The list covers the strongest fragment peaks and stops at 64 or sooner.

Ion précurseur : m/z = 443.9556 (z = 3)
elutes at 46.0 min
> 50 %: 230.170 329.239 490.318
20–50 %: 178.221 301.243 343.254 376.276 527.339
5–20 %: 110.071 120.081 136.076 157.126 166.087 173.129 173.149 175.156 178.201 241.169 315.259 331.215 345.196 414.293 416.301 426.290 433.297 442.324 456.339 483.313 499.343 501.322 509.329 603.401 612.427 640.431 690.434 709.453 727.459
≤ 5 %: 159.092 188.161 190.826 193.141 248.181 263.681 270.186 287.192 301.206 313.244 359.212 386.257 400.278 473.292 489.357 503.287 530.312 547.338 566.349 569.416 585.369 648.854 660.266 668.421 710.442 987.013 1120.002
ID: (+229.16)-VPTISINK(+229.16) (almost certain, 99%)
Mass error: +1.2 ppm; Cleavages seen: 7 of 7; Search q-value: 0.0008; Residues whose order the peaks leave open: none
Marked peaks:
* 376.276 = y1
* 490.318 = y2
* 603.401 = y3
* 690.434 = y4
* 501.322 = y7++
* 329.239 = b1
* 426.290 = b2
* 527.339 = b3
* 640.431 = b4
* 727.459 = b5
* 473.292 = y2-NH3
* 509.329 = b3-H2O
* 709.453 = b5-H2O
* 301.243 = a1
* 499.343 = a3
* 612.427 = a4
* 230.170 = tag ion

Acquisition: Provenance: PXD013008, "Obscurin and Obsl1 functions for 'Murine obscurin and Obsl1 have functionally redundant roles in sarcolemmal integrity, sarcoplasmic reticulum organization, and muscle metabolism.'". Sample: Mus musculus. Conditions of this sample: run type: fraction series; material: soleus muscle. Digestion: trypsin. Mass spectrometer LTQ Orbitrap Elite, fragmentation HCD.